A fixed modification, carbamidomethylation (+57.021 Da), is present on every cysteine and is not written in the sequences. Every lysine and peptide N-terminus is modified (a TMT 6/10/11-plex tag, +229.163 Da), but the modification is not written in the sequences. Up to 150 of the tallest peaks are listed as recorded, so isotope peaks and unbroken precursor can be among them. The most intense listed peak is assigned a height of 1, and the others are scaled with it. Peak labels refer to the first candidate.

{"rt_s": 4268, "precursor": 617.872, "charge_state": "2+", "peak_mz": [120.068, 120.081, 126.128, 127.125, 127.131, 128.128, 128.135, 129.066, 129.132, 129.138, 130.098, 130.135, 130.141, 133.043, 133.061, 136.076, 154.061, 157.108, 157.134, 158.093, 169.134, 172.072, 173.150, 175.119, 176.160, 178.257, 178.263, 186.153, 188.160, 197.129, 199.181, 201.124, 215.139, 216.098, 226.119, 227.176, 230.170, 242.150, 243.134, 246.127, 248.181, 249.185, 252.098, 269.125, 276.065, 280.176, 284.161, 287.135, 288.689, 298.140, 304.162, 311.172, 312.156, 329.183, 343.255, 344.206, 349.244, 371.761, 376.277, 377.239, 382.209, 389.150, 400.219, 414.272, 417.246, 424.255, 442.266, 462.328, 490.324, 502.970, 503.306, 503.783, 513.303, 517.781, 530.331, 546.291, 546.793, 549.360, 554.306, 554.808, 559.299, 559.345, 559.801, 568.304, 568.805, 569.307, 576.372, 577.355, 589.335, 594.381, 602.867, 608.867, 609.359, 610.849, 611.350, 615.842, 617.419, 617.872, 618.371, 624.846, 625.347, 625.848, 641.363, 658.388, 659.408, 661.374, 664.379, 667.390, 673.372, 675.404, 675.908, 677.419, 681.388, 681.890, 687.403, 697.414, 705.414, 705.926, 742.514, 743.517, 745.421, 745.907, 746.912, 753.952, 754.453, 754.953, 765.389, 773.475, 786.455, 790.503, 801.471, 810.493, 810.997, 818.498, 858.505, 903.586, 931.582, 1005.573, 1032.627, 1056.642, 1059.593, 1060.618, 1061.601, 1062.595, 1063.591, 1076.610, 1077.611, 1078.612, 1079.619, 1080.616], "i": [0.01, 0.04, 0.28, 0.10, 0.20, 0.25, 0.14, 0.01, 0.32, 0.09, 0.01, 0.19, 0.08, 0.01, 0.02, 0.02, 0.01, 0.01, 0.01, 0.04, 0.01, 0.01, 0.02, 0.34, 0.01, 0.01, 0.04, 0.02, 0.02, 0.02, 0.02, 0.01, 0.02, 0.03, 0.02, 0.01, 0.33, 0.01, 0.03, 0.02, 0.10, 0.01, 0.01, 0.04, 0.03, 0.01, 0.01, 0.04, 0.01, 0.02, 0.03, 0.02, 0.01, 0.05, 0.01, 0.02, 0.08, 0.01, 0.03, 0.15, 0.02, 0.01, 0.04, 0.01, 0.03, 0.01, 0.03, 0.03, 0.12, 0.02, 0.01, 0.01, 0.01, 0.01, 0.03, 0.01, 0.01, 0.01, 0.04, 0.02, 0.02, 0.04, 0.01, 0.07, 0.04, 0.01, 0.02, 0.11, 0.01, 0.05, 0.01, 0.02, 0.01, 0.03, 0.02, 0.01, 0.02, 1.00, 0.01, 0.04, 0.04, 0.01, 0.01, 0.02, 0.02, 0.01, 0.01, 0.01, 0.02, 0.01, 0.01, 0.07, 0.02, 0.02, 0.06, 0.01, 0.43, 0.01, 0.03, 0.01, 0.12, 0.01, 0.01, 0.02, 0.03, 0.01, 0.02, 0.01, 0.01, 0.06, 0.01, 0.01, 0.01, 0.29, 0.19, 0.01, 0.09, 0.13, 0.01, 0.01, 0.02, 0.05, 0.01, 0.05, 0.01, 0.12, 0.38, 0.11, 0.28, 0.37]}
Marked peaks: [(120.081, "F immonium"), (126.128, "reporter"), (127.125, "reporter"), (127.131, "reporter"), (128.128, "reporter"), (128.135, "reporter"), (129.132, "reporter"), (129.138, "reporter"), (130.135, "reporter"), (130.141, "reporter"), (157.108, "y1-H2O"), (158.093, "y1-NH3"), (175.119, "y1"), (199.181, "internal-LL-CO"), (201.124, "internal-LS"), (215.139, "internal-LE-CO"), (216.098, "internal-SQ"), (227.176, "internal-LL"), (230.170, "whole tag"), (242.150, "internal-QL"), (243.134, "internal-LE"), (287.135, "y2-NH3"), (304.162, "y2"), (311.172, "internal-LSQ-H2O"), (329.183, "internal-LSQ"), (349.244, "a1"), (377.239, "b1"), (400.219, "y3-NH3"), (417.246, "y3"), (442.266, "internal-LSQL"), (462.328, "a2"), (490.324, "b2"), (513.303, "y4-NH3"), (530.331, "y4"), (549.360, "a3"), (559.345, "b3-H2O"), (577.355, "b3"), (608.867, "p-H2O^2+"), (609.359, "p-NH3^2+"), (617.872, "p^2+"), (618.371, "p^2+ iso1"), (641.363, "y5-NH3"), (658.388, "y5"), (677.419, "a4"), (687.403, "b4-H2O"), (705.414, "b4"), (745.421, "y6"), (790.503, "a5"), (801.471, "b5-NH3"), (818.498, "b5"), (858.505, "y7"), (903.586, "a6"), (931.582, "b6"), (1032.627, "a7"), (1060.618, "b7")]
Best hit: FLSQLLER, very high, 99%
Modifications: only the fixed ones
Theoretical neutral mass: 1233.7284 Da
Matched intensity: 66%
Protein match: Rho guanine nucleotide exchange factor 2 (Arhgef2, G3HGA3)
Residues: 339-346
Taxon: Cricetulus griseus
Measured neutral mass: 1233.729 Da
Residues the ladder does not order: none

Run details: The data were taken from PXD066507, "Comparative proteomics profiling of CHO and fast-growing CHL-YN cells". The sample was obtained from Cricetulus griseus. Digestion enzyme: trypsin. Fragmentation by HCD; spectra measured on Orbitrap Fusion Lumos.